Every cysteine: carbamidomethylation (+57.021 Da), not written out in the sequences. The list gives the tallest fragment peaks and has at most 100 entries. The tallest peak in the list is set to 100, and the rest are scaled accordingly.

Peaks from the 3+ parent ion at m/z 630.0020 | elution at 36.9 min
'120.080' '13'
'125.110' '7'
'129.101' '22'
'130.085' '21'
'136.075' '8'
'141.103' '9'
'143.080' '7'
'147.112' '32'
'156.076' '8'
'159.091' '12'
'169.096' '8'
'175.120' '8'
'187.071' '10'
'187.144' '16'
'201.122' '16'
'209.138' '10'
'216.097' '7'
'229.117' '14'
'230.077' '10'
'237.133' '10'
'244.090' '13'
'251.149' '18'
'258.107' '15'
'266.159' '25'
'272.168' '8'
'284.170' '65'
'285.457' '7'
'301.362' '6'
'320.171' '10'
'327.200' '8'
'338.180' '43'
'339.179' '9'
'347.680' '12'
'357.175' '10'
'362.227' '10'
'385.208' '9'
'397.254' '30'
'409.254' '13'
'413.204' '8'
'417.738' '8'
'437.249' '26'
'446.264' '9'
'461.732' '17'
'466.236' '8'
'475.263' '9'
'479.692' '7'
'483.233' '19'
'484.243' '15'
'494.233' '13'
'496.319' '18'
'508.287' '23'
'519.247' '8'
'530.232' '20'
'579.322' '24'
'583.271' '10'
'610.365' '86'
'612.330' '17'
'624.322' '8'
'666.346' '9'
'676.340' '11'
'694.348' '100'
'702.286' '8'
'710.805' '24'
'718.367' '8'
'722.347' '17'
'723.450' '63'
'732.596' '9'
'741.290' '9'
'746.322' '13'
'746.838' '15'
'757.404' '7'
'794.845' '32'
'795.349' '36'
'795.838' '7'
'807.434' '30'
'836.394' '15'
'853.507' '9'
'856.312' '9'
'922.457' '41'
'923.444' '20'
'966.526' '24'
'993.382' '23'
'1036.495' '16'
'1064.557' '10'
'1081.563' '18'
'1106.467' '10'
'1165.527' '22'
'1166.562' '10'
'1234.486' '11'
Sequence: LSHVAADIDNEINVIHK, 99%
Modified residues: none
Calculated monoisotopic mass: 1886.9850 Da
Precursor mass error: -0.5 ppm
Explained intensity: 62%
Bonds covered: 15 of 16
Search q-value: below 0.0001
Residues whose order the peaks leave open: L1-S2
Assigned peaks: 129.101 y1-H2O, 130.085 y1-NH3, 143.080 internal AA, 147.112 y1, 187.071 internal AD, 201.122 b2, 209.138 internal HV-CO, 216.097 internal NE-CO, 229.117 internal DI, 230.077 internal DN, 237.133 internal HV, 244.090 internal NE, 251.149 internal IH, 258.107 internal AAD, 266.159 y2-H2O, 284.170 y2, 320.171 b3-H2O, 327.200 internal INV, 338.180 b3, 347.680 b7++, 357.175 internal NEI, 362.227 y6++, 397.254 y3, 409.254 a4, 417.738 y7-H2O++, 437.249 b4, 461.732 b9++, 475.263 y8-NH3++, 496.319 y4, 508.287 b5, 579.322 b6, 583.271 b11++, 610.365 y5, 624.322 p-NH3+++, 676.340 b7-H2O, 694.348 b7, 723.450 y6, 807.434 b8, 922.457 b9, 966.526 y8, 1036.495 b10, 1081.563 y9

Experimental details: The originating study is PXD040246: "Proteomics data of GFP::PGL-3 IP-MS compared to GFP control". The origin of the sample is Caenorhabditis elegans. Sample conditions: material: embryos; treatment: heat stress (26 °C); extract: GFP-Trap immunoprecipitation. Protease for the digest: trypsin. Instrument used: Orbitrap Exploris 480. Fragmentation used: HCD.